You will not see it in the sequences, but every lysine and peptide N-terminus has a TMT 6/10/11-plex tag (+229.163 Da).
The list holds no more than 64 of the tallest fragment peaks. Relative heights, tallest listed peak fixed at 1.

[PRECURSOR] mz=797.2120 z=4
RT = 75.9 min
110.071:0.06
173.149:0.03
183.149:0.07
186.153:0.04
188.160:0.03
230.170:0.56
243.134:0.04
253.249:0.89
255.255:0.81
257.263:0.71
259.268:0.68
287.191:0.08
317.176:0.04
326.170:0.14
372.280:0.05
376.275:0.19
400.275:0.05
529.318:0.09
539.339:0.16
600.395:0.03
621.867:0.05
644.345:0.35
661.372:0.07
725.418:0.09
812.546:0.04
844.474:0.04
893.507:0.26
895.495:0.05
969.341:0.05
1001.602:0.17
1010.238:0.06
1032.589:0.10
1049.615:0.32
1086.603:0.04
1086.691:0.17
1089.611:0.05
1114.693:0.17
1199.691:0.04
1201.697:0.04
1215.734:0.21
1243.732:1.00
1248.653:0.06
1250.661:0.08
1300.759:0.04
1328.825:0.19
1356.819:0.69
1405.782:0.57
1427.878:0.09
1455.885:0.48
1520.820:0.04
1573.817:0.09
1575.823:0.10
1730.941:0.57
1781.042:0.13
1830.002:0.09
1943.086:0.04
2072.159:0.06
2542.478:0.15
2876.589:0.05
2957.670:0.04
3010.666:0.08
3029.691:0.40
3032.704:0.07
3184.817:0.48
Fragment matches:
| m/z | ion |
|---|---|
| 1243.732 | b7 |
| 1356.819 | b8 |
| 1405.782 | y9 |
| 1730.941 | y12 |
| 230.170 | whole tag |
| 1455.885 | b9 |
| 644.345 | b4 |
| 1049.615 | y6 |
| 893.507 | y5 |
| 1215.734 | a7 |
| 1328.825 | a8 |
| 376.275 | y1 |
| 1001.602 | b5 |
| 1114.693 | b6 |
| 1086.691 | a6 |
| 539.339 | y2 |
| 2542.478 | y17 |
| 326.170 | PID internal |
| 1781.042 | b12 |
| 1032.589 | y6-17 |
| 725.418 | y3 |
| 529.318 | b3 |
| 1427.878 | a9 |
| 1830.002 | y13 |
| 287.191 | b1 |
| 372.280 | a2 |
| 400.275 | b2 |
| 1520.820 | y10 |
| 1943.086 | y14 |
| 243.134 | LE internal |
| 600.395 | KIE internal |
Peptide call: GLEDKIELVPIDLQDRPAWYK (0.99)
Molecular formula: C139[13C]12H240N31[15N]3O40
Mass error: +2.6 ppm
Share of listed intensity explained: 57%

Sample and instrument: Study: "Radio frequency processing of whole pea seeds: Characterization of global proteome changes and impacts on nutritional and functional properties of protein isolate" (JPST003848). Sample organism: Lathyrus oleraceus subsp. oleraceus. Sample conditions: material: seed protein isolate. The digesting enzyme was trypsin. Acquisition instrument: Q Exactive.